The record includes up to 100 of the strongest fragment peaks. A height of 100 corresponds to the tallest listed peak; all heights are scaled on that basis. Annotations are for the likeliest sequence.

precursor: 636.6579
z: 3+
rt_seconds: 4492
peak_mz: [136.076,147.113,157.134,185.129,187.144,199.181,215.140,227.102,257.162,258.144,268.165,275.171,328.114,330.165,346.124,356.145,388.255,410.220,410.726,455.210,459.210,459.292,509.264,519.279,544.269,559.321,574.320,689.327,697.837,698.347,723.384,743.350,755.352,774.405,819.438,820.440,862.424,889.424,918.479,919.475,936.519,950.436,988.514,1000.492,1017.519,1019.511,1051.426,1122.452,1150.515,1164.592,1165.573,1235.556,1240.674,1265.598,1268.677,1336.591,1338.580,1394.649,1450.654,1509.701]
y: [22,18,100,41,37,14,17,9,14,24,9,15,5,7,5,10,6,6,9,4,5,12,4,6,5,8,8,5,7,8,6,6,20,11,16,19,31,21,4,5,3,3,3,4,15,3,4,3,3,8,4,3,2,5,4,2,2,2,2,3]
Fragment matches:
mz,ion
147.113,y1
157.134,a2
185.129,b2
187.144,internal-LT-28
215.140,internal-LT
257.162,y2-18
258.144,y2-17
268.165,b3-18
275.171,y2
328.114,internal-DET-18
330.165,internal-TLD
346.124,internal-DET
388.255,y3
459.210,internal-TLDE
459.292,y4
509.264,y9^2
574.320,y5
689.327,y12-17^2
697.837,y12^2
755.352,y13^2
774.405,y7
862.424,y15^2
889.424,y8
1000.492,y9-17
1017.519,y9
1164.592,y10
1509.701,y13
Candidate sequences:
* ALTLDETFKDAEDALQK (prob. 99%)
PTMs: none; Formula: C83H134N20O31; Monoisotopic mass: 1906.9524 Da; Precursor mass error: -0.3 ppm; Share of listed intensity explained: 69%; Cleavages seen: 12 of 16; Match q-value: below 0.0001; Order taken from the database: A1-L2, T3-L4, E6-T7, A11-E12

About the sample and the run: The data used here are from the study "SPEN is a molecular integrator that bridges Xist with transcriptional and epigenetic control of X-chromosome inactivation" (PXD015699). Sample source (organism): Mus musculus. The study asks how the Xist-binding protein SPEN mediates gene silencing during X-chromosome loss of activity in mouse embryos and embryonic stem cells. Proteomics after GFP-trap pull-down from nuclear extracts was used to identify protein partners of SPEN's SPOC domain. The sample: material: nuclear extract; extract: GFP-trap immunoprecipitate. The sample was digested using trypsin. Run on Q Exactive HF-X, fragmented with HCD.